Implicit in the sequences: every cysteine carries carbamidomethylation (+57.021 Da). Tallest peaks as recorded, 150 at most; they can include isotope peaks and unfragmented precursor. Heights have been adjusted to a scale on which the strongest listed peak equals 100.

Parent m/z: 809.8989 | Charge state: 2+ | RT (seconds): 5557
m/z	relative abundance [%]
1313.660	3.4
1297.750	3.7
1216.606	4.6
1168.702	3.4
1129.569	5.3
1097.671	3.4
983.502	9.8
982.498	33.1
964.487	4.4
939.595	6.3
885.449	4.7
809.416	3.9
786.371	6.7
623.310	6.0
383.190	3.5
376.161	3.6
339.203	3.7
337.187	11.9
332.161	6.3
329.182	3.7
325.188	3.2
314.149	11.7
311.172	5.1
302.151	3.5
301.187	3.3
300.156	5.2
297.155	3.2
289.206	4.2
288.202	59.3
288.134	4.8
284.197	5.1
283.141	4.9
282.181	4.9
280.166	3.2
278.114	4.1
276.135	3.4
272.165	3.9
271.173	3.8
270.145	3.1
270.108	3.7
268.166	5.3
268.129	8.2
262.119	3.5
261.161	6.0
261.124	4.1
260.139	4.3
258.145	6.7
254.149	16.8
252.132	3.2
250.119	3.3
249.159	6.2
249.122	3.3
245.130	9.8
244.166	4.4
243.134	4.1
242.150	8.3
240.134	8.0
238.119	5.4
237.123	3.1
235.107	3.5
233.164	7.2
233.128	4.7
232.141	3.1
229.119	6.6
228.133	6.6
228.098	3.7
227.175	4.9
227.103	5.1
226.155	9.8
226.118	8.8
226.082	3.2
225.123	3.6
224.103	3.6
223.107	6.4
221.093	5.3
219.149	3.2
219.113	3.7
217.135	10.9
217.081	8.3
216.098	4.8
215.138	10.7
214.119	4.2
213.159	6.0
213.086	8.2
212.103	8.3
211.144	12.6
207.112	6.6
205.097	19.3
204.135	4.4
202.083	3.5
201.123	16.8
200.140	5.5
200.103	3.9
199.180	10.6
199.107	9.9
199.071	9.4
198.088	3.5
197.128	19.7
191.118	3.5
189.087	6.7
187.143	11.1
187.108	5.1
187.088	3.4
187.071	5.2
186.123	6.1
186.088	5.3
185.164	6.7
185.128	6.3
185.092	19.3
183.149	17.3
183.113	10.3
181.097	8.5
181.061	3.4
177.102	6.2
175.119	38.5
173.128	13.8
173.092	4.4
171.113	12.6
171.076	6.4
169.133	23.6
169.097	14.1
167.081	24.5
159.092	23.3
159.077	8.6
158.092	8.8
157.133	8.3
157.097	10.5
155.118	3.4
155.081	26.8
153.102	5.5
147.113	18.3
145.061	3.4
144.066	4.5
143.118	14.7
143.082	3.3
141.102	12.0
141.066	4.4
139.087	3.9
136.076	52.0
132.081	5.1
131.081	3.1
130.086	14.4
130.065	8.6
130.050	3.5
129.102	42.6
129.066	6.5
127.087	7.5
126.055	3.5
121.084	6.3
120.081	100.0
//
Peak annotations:
y1+ +R 175.12
y2+ +L 288.20
y5+ +GYN[Deamidated] 623.31
y6+ +Y 786.37
y7+ +V 885.45
y8+ +P 982.50
y9+ +F 1129.57
y10+ +S 1216.61
y11+ +P 1313.66
b2+ +FG 205.10
y1-NH3+ 158.09
y2-NH3+ 271.17
b2-H2O+ 187.09
b3-H2O+ 288.13
a2+ 177.10
int(PSF-H2O) 314.15
int(PSF) 332.16
Imm-F 120.08
Imm-Y 136.08
Imm-F iso1 121.08
y2+ iso1 289.21
y8+ iso1 983.50
Call: FGTPSFPVYGYN[Deamidated]LR [near certain, 99%]
Calculated mass: 1617.7827 Da | Precursor mass error: +0.3 ppm | Matched intensity: 30% | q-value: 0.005 | Protein: Propionate--CoA ligase (ACCUM_1856, A0A5S4ES13) | Neutral mass: 1617.783 Da

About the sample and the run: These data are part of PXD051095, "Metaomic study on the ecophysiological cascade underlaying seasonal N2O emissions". Sample conditions: organism: wastewater treatment plant microbial community; extract: total protein, tryptic peptides. Digestion of the proteins employed trypsin. Instrument = Q Exactive Plus; fragmentation = HCD.